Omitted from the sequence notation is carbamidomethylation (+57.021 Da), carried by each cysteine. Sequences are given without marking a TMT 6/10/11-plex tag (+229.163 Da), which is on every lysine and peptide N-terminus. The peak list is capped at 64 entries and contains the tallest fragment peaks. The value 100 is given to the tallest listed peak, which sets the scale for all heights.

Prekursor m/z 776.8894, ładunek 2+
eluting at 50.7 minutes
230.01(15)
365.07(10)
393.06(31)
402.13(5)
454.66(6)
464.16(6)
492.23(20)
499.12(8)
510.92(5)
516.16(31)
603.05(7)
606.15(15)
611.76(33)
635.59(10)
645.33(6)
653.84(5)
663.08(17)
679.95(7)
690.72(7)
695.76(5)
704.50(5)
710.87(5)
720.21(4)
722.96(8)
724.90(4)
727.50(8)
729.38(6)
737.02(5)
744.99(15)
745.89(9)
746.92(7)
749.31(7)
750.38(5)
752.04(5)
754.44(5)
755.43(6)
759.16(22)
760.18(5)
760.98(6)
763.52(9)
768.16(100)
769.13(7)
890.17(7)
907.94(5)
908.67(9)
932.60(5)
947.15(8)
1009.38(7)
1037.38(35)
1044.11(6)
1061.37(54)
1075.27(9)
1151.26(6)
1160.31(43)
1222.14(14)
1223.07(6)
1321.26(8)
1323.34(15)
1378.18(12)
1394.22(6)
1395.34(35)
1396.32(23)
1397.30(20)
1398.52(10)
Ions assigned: 365.07 a1, 393.06 b1, 402.13 y4, 464.16 a2, 492.23 b2, 499.12 y5-NH3, 516.16 y5, 606.15 b3, 663.08 b4, 749.31 a5, 759.16 b5-H2O or y7-NH3, 768.16 parent-H2O 2+, 947.15 y9, 1009.38 a7, 1037.38 b7, 1061.37 y10, 1151.26 b8, 1160.31 y11, 1321.26 b10
Match: YVNGNMENAVGR 0.99
Modifications: only the fixed ones
Calculated monoisotopic mass: 1551.7667 Da
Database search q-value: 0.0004
From protein: Neprilysin (Mme, Q61391)
Species: Mus musculus
Neutral mass: 1551.764 Da
Peptide ends: one end was not made by the enzyme

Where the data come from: The sample under study is from Mus musculus. Gnotobiotic mice were colonized with a bacterial consortium, a fungal consortium, both, or kept germ-free to study how gut fungi change the host proteome. Jejunal tissue was analysed with TMT 6-plex labelling, with several samples mixed in each run. Sample conditions: material: jejunal tissue. Protein digestion was performed with trypsin. Mass spectrometer: Orbitrap Fusion Lumos. Fragmentation method: CID. Fragment masses are of low resolution, good to about 0.5 m/z.